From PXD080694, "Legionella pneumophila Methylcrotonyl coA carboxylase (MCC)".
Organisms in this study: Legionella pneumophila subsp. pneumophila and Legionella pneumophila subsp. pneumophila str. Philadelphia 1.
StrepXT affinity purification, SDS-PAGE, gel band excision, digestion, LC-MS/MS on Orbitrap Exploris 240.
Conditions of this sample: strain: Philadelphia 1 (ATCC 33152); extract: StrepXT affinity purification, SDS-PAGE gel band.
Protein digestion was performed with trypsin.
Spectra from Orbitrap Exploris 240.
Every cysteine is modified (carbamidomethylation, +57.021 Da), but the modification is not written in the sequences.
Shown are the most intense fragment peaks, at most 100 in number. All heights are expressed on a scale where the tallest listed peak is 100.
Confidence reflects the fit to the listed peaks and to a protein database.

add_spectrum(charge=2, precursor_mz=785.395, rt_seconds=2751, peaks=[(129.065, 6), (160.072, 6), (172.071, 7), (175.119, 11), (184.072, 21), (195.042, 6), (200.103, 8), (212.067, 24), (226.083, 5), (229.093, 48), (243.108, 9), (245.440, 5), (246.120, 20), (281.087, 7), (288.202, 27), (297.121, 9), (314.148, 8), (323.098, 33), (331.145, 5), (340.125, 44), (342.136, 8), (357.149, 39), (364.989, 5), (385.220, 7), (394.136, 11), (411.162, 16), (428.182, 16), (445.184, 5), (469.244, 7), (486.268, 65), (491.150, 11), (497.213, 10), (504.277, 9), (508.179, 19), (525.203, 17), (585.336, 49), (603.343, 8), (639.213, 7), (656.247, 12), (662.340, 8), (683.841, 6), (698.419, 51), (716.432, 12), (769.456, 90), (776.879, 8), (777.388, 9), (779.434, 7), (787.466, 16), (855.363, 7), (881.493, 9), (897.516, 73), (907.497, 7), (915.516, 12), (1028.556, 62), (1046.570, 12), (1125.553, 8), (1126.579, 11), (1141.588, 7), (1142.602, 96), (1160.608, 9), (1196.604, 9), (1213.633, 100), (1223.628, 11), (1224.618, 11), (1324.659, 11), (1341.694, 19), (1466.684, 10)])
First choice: no reliable match